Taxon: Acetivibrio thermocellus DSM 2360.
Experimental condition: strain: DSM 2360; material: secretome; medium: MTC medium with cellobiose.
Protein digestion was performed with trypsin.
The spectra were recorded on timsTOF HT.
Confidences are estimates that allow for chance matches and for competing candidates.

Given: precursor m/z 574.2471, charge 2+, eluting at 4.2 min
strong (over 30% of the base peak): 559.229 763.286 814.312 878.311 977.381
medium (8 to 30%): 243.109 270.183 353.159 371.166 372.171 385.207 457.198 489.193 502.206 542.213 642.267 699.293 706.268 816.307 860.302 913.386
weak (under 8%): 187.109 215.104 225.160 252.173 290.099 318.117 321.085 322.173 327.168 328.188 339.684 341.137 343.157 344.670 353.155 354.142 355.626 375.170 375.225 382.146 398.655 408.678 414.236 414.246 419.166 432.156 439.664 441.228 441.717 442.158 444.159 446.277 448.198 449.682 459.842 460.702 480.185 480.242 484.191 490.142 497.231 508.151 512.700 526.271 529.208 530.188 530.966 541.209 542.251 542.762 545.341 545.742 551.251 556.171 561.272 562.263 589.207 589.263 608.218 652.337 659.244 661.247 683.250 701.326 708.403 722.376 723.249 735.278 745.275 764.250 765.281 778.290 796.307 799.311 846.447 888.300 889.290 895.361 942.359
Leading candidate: GLVDGM[Oxidation]GMQSH
Est. probability: 99%
Close rivals: n/a
Modified residues: oxidation on M6 | Molecular formula: C45H74N14O17S2 | Monoisotopic mass: 1146.4798 Da | Error: -0.1 ppm | Explained intensity: 64% | Backbone bonds with an ion: 9 of 10 | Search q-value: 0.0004 | Protein: Beta-xylanase (Cthe_1838, A3DGI0) | Protein positions: 430-440 | Organism: Acetivibrio thermocellus | Cleavage: one end was not made by the enzyme
Labelled peaks: 243.109 y2, 371.166 y3, 502.206 y4, 559.229 y5, 706.268 y6, 763.286 y7, 382.146 y7^2+, 878.311 y8, 439.664 y8^2+, 977.381 y9, 489.193 y9^2+, 545.742 y10^2+, 270.183 b3, 385.207 b4, 589.263 b6, 353.155 y3-H2O, 354.142 y3-NH3, 484.191 y4-H2O, 642.267 y6-CH4SO, 745.275 y7-H2O, 814.312 y8-CH4SO, 860.302 y8-H2O, 913.386 y9-CH4SO, 457.198 y9-CH4SO^2+, 480.185 y9-H2O^2+, 252.173 b3-H2O, 561.272 a6, 542.251 precursor-CH4SO^2+, 187.109 VD-CO internal, 215.104 VD internal, 328.188 LVD internal